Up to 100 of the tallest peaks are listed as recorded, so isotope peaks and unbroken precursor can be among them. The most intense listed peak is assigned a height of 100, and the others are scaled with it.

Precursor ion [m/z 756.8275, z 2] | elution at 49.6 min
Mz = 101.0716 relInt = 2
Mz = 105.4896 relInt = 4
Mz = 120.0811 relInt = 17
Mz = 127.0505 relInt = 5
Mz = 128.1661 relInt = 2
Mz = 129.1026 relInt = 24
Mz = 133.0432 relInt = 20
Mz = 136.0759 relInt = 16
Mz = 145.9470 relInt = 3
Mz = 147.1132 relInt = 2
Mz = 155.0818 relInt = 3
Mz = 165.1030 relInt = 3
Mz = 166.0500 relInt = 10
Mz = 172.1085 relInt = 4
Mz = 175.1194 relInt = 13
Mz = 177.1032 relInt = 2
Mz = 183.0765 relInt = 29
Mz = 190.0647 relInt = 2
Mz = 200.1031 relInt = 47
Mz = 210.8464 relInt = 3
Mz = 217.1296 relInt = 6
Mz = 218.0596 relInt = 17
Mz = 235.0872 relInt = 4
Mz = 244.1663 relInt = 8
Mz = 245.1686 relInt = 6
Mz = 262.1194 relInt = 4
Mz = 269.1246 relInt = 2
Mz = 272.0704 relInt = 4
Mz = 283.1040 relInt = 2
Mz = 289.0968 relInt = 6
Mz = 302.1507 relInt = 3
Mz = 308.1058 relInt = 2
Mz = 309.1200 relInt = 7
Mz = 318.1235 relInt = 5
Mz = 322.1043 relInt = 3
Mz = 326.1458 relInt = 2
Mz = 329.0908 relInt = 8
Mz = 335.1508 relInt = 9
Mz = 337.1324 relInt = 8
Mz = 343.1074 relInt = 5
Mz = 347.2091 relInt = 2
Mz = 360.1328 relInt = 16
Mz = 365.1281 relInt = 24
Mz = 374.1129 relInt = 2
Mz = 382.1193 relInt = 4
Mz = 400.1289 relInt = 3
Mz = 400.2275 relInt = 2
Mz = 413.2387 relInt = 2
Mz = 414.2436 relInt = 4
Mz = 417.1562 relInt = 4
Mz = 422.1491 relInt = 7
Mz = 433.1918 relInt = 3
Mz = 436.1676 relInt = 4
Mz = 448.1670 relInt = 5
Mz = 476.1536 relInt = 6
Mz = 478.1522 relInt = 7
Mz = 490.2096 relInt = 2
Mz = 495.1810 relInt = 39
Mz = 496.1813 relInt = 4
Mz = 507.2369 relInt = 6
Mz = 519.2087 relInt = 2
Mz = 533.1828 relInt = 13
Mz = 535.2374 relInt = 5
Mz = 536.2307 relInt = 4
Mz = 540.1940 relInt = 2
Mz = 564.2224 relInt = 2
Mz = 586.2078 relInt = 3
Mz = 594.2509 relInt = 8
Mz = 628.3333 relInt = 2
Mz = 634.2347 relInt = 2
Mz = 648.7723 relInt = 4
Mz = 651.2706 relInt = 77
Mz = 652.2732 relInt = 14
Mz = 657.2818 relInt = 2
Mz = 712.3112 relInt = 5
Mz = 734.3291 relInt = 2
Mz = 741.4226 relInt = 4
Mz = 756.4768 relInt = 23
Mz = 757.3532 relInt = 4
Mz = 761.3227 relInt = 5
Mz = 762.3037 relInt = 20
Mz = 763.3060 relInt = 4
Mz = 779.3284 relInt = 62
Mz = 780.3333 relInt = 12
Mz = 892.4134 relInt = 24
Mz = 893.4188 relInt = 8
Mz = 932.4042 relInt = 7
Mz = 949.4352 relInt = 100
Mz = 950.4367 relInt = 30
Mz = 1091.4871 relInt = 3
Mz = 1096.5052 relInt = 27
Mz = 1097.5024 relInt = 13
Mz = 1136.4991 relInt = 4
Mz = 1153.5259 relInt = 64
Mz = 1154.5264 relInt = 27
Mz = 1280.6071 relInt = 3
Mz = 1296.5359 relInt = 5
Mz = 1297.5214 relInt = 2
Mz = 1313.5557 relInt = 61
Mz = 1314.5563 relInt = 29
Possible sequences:
- AQC[Carbamidomethyl]GFGLQGVC[Carbamidomethyl]C[Carbamidomethyl]R	99%
Modifications: carbamidomethylation on C3, carbamidomethylation on C11 and carbamidomethylation on C12 | Elemental formula: C60H97N21O19S3 | Calculated monoisotopic mass: 1511.6432 Da | Bonds covered: 11 of 12 | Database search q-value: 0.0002 | From protein: Carbon monoxide dehydrogenase (cooS1, Q189R4) | Residues: 36-48 | Taxon: Clostridioides difficile | Order not shown by the fragments: A1-Q2
Annotation: y1 = 175.12, y2 = 335.15, y3 = 495.18, y4 = 594.25, y5 = 651.27, y6 = 779.33, y7 = 892.41, y8 = 949.44, y9 = 1096.51, y10 = 1153.53, y11 = 1313.56, y11++ = 657.28, b2 = 200.10, b3 = 360.13, b4 = 417.16, b5 = 564.22, b7 = 734.33, y2-NH3 = 318.12, y3-NH3 = 478.15, y6-NH3 = 762.30, y8-NH3 = 932.40, y10-NH3 = 1136.50, y11-NH3 = 1296.54, y11-NH3++ = 648.77, b2-NH3 = 183.08, b3-NH3 = 343.11, b4-NH3 = 400.13, a2 = 172.11, a5 = 536.23, internal C[Carbamidomethyl]G-CO = 190.06, internal C[Carbamidomethyl]G = 218.06, internal GFG = 262.12, internal QC[Carbamidomethyl] = 289.10, internal C[Carbamidomethyl]GF = 365.13, internal C[Carbamidomethyl]GFG = 422.15, immonium Q = 101.07, immonium F = 120.08, immonium C(cam) = 133.04, y3 isotope = 496.18, y5 isotope = 652.27, y6-NH3 isotope = 763.31, y6 isotope = 780.33, y7 isotope = 893.42, y8 isotope = 950.44, y9 isotope = 1097.50, y10 isotope = 1154.53, y11 isotope = 1314.56

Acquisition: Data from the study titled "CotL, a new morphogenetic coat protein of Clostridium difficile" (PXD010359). The sample originates from Clostridioides difficile 630. Sample details: strain: 630; material: spores; extract: total spore proteins, urea 8 M. Cleavage enzyme: trypsin. Tandem mass spectra were obtained on Q Exactive HF by means of HCD fragmentation.